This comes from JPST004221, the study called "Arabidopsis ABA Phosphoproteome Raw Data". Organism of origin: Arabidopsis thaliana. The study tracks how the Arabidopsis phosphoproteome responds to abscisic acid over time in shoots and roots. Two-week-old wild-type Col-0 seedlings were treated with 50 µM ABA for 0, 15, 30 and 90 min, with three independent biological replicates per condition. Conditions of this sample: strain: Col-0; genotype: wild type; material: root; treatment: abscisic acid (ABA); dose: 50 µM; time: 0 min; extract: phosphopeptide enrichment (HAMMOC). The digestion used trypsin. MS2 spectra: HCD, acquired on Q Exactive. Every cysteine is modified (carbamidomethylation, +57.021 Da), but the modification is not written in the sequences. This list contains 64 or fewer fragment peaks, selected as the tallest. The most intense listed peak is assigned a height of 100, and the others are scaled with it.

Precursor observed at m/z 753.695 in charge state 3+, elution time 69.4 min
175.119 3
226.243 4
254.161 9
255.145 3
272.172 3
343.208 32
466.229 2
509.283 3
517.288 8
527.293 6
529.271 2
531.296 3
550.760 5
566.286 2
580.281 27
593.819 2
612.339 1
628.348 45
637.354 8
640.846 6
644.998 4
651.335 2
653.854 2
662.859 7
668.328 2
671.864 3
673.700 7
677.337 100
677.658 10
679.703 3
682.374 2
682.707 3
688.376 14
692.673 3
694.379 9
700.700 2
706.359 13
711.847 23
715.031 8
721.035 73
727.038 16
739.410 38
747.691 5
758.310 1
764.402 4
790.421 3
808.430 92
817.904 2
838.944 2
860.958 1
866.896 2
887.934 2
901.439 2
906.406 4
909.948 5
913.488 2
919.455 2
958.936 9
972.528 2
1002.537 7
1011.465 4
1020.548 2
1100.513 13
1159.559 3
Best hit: LDAARPTT[+79.9663]PRPPS[+79.9663]PLADAPR (good)
Calculated mass: 2258.0610 Da; Share of listed intensity explained: 77%
Peak assignments: 677.337 -> b(12)++; 808.430 -> b(8)-H3PO4; 721.035 -> parent-H3PO4+++; 628.348 -> b(12)-H3PO4++; 739.410 -> y(7); 343.208 -> y(3); 580.281 -> b(10)++; 711.847 -> b(13)-H3PO4++; 1100.513 -> y(10); 677.658 -> y(18)+++; 254.161 -> y(2)-H2O; 958.936 -> b(17)++; 1002.537 -> y(10)-H3PO4; 527.293 -> b(5); 747.691 -> parent-H2O+++; 550.760 -> y(10)++; 909.948 -> b(17)-H3PO4++; 906.406 -> b(8); 1159.559 -> b(10); 175.119 -> y(1); 255.145 -> y(2)-NH3; 531.296 -> b(10)-H3PO4++; 272.172 -> y(2); 509.283 -> b(5)-H2O; 668.328 -> b(12)-H2O++; 866.896 -> y(15)++; 529.271 -> y(5); 817.904 -> y(15)-H3PO4++